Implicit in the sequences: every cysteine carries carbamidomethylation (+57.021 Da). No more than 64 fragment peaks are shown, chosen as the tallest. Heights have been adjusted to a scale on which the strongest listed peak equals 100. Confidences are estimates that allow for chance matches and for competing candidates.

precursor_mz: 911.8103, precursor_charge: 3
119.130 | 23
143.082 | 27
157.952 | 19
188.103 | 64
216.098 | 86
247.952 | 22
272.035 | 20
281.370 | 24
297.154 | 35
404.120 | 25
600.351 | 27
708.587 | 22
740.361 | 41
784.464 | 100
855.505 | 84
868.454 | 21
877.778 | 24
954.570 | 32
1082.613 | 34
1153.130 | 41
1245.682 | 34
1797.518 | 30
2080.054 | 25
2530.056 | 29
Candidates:
- NTVDPTFQETLK[+114.0429]YQVAPAQLVTR: 0.90
Chemical formula: C121H193N33O39
Calculated monoisotopic mass: 2732.4133 Da
Error: -1.6 ppm
Matched intensity: 53%
Source protein: Synaptotagmin-like protein 3 (SYTL3, Q4VX76)
Organism: Homo sapiens
Matched peaks: [(784.464, "y7"), (216.098, "b2"), (855.505, "y8"), (188.103, "a2"), (297.154, "b3-18"), (1245.682, "y11"), (1082.613, "y10"), (954.570, "y9")]

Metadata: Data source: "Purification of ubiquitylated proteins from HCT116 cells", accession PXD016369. Source species: Homo sapiens. Urea lysis with bortezomib; ubiquitylated proteins captured with biotinylated TR-TUBE and streptavidin beads, trypsin digestion, K-ε-GG antibody enrichment of di-Gly peptides, SDB/GC desalting; label-free LC-MS/MS on Q Exactive. Experimental condition: strain: HCT116; material: cells; health: colon carcinoma; treatment: untreated; dose: 0 M; time: 0 min; extract: di-Gly peptide enrichment of TUBE-captured ubiquitylated proteins. Proteolytic enzyme: trypsin. The spectra were recorded on Q Exactive.